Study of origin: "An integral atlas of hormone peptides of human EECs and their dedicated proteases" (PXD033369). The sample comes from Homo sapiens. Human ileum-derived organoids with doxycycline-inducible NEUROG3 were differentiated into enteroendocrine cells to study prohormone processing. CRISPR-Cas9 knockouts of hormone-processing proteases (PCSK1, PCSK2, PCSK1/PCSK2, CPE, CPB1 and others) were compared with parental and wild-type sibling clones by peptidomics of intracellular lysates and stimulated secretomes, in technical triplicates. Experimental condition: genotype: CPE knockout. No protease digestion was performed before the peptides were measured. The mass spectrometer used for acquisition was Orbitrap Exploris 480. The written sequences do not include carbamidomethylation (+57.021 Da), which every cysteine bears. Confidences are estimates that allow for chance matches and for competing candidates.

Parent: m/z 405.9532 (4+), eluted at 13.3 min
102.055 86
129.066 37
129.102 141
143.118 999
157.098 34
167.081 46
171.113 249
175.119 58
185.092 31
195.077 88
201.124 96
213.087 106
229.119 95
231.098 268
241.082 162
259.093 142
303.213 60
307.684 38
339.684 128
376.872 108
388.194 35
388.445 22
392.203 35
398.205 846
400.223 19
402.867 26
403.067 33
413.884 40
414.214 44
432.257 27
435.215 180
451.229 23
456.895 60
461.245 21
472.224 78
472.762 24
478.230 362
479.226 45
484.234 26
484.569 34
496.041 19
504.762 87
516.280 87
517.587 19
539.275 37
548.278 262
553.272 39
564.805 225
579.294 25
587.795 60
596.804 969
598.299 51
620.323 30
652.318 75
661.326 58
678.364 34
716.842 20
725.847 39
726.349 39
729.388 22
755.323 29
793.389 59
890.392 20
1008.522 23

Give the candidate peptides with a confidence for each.
AVEEPSSKDVM[Oxidation]EKR
ID confidence: 0.99

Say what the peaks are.
  102.055 immonium E
  143.118 a2
  157.098 int(PS-28)
  167.081 int(PS-18)
  171.113 b2
  175.119 y1
  185.092 int(PS)
  201.124 int(VE-28)
  229.119 int(VE)
  231.098 int(EE-28)
  241.082 int(EE-18)
  259.093 int(EE)
  303.213 y2
  307.684 y5-64^2+
  339.684 y5^2+
  388.194 y6-18^2+
  398.205 y10^3+
  400.223 int(PSSK)
  432.257 y3
  461.245 y7^2+
  472.224 b9^2+
  472.762 y8-64^2+
  484.234 y12^3+
  484.569 y12^3+ isotope
  504.762 y8^2+
  516.280 y9-64^2+
  539.275 y9-18^2+
  548.278 y9^2+
  564.805 y10-64^2+
  579.294 y4
  587.795 y10-18^2+
  596.804 y10^2+
  652.318 y11-18^2+
  661.326 y11^2+
  678.364 y5
  716.842 y12-18^2+
  725.847 y12^2+
  726.349 y12^2+ isotope
  729.388 y6-64
  793.389 y6
  1008.522 y8

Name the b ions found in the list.
b2 and b9.

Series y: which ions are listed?
y1, y2, y3, y4, y5, y6, y7, y8, y9, y10, y11 and y12.

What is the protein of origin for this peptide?
Chromogranin-A (CHGA, P10645), residues 120 to 133.